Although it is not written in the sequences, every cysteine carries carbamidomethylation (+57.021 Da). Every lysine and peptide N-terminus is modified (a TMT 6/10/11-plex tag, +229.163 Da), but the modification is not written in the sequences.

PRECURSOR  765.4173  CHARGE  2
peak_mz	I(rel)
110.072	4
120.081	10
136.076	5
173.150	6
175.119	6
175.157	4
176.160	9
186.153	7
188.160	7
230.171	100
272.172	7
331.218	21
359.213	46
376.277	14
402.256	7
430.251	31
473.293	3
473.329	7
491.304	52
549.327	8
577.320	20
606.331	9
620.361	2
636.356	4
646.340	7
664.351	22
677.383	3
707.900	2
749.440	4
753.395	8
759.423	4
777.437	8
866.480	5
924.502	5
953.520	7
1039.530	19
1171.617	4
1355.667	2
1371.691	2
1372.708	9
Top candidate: EAFSLFDKD
Conf.: 99%
Monoisotopic mass: 1528.8179 Da; Explained intensity: 81%; Backbone bonds with an ion: 7 of 8; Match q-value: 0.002; Neutral mass: 1528.820 Da; Specificity: one end was not made by the enzyme
Annotated peaks: 491.304 is y2 | 606.331 is y3 | 753.395 is y4 | 866.480 is y5 | 953.520 is y6 | 1171.617 is y8 | 359.213 is b1 | 430.251 is b2 | 577.320 is b3 | 664.351 is b4 | 777.437 is b5 | 924.502 is b6 | 1039.530 is b7 | 473.293 is y2-H2O | 646.340 is b4-H2O | 759.423 is b5-H2O | 331.218 is a1 | 402.256 is a2 | 549.327 is a3 | 636.356 is a4 | 749.440 is a5 | 620.361 is int. FDK | 120.081 is imm. F | 230.171 is tag ion

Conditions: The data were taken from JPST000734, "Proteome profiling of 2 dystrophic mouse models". Organism: Mus musculus. Sample details: strain: C57BL/6 background; material: tibialis anterior muscle; health: mixed: healthy and Duchenne muscular dystrophy models; time: 80 weeks of age; multiplexed genotypes: wild type, mdx, mdx52 (3 mice each); fraction: IEF fraction 27. The protease here was trypsin. The fragmentation method was HCD, and the measurements were made on Q Exactive.